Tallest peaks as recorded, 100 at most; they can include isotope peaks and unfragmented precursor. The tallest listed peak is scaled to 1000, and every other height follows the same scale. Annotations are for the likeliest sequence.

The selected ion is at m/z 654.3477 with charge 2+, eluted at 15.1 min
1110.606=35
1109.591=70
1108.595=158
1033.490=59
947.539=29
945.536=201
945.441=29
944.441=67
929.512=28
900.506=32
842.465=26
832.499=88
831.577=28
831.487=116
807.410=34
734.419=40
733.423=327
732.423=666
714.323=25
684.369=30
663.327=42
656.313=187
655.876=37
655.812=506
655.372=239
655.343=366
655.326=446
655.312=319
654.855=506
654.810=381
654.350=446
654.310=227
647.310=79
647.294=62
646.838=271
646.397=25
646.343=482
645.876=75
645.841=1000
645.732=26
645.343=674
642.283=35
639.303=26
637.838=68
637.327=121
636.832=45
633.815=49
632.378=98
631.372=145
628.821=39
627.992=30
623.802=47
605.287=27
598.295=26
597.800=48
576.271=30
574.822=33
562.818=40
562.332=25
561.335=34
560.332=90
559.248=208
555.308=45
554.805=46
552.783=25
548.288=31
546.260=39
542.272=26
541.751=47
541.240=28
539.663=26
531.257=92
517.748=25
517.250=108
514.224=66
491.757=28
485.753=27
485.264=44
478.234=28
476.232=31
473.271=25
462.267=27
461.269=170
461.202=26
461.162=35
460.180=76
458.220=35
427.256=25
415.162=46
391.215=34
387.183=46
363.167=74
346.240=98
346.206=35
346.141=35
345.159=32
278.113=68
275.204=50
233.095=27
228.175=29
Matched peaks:
* 275.204 = y2 +KK
* 346.240 = y3 +A
* 461.269 = y4 +D
* 560.332 = y5 +V
* 631.372 = y6 +A
* 732.423 = y7 +T
* 831.487 = y8 +V
* 945.536 = y9 +N
* 473.271 = y9^2+
* 1108.595 = y10 +Y
* 554.805 = y10^2+
* 363.167 = b3 +QAY
* 576.271 = b5 +NV
* 1033.490 = b10
* 345.159 = b3-18
* 346.141 = b3-17
* 460.180 = b4-17
* 559.248 = b5-17
* 944.441 = b9-18
* 645.343 = precursor-18^2+
* 645.841 = precursor-17^2+
* 654.350 = precursor^2+
* 278.113 = int YN
* 387.183 = int TAVD
* 555.308 = y10^2+ iso1
* 561.335 = y5 iso1
* 632.378 = y6 iso1
* 646.343 = precursor-17^2+ iso1
* 654.855 = precursor^2+ iso1
* 733.423 = y7 iso1
* 945.441 = b9-18 iso1
* 1109.591 = y10 iso1
Putative IDs:
- QAYNVTAVDAKK - 99%
Formula: C57H94N16O19 | Mass error: -5.6 ppm | Share of listed intensity explained: 54% | Backbone bonds with an ion: 9 of 11 | Order taken from the database: Q1-A2

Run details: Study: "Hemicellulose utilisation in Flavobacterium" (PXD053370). Derived from Flavobacterium sp. F52. Conditions of this sample: strain: DSM2064 (UW101); material: whole cells; medium: minimal A medium with glucose. Digestion was done with trypsin. Which instrument? Orbitrap Fusion.